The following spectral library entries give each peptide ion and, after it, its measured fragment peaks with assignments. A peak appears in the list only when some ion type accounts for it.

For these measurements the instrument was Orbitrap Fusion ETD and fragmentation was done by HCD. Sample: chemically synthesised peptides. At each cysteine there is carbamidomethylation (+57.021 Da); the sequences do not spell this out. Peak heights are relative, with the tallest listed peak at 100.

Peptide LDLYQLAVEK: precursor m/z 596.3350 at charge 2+
129.102 8 y1-H2O
130.086 6 y1-NH3
136.076 16 immonium Y
147.113 12 y1
201.123 38 a2
229.118 66 b2
249.159 20 internal LY-CO
258.144 12 y2-H2O
276.155 14 y2
277.154 9 internal LY
292.128 11 internal YQ
313.187 6 internal QLA
314.207 5 a3
342.202 31 b3
375.223 21 y3
392.181 4 internal DLY
405.211 13 internal LYQ
446.260 33 y4
476.248 7 internal YQLA
482.277 5 y8^2+
520.238 4 internal DLYQ
559.344 42 y5
633.326 5 b5
669.398 9 y6-H2O
670.376 26 y6-NH3
687.404 70 y6
850.466 100 y7
963.550 57 y8
1078.577 50 y9
Match confidence: 99%

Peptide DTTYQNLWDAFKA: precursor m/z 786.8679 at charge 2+
120.081 29 immonium F
136.076 34 immonium Y
159.091 27 immonium W
189.088 21 a2
199.071 34 b2-H2O
201.124 22 y2-NH3
217.081 23 b2
218.150 68 y2
276.171 25 internal FK
292.130 20 internal YQ
300.118 100 b3-H2O
318.132 18 b3
365.221 18 y3
436.256 32 y4
463.186 20 b4-H2O
551.284 45 y5
737.359 53 y6
850.442 27 y7
964.490 54 y8
1075.528 31 y9-NH3
1092.548 42 y9
1255.607 34 y10
Match confidence: 99%

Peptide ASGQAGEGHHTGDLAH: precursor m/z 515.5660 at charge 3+
110.071 22 immonium H
131.081 31 a2
156.077 91 y1
159.076 34 b2
186.087 19 internal GQ
198.087 12 b3-H2O
227.113 16 y2
273.119 14 internal SGQ
340.198 12 y3
344.156 15 b4
375.681 9 y7^2+
472.719 17 y9^2+
491.886 15 y15^3+
537.240 9 y10^2+
556.747 12 y11-H2O^2+
565.752 100 y11^2+
592.261 18 y12-H2O^2+
613.290 17 y6
656.787 28 y13-NH3^2+
684.804 13 y14-H2O^2+
685.300 18 y14-NH3^2+
693.809 79 y14^2+
728.319 10 y15-H2O^2+
737.327 34 y15^2+
750.351 21 y7
944.433 8 y9
Match confidence: 99%